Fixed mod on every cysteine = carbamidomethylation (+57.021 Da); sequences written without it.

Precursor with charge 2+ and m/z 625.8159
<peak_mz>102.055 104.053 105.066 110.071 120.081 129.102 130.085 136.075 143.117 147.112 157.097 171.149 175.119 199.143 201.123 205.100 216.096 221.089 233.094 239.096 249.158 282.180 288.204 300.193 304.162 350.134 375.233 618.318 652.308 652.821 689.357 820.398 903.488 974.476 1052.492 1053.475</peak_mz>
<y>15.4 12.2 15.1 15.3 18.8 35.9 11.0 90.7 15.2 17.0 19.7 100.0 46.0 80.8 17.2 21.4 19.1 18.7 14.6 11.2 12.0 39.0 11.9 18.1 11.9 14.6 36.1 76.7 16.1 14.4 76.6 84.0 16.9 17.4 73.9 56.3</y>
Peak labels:
175.12	y1
288.20	y2
375.23	y3
618.32	y6
689.36	y7
820.40	y8
1052.49	y10
199.14	b2
300.19	b3
282.18	b3-H2O
171.15	a2
201.12	int. VT
205.10	int. TM-CO
233.09	int. TM
104.05	M immonium
Best match: VVTMMAGADSIR (99%)
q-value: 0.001; Precursor neutral mass: 1249.617 Da

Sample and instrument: Protein cleavage by trypsin. Instrument: Q Exactive HF; fragmentation: HCD.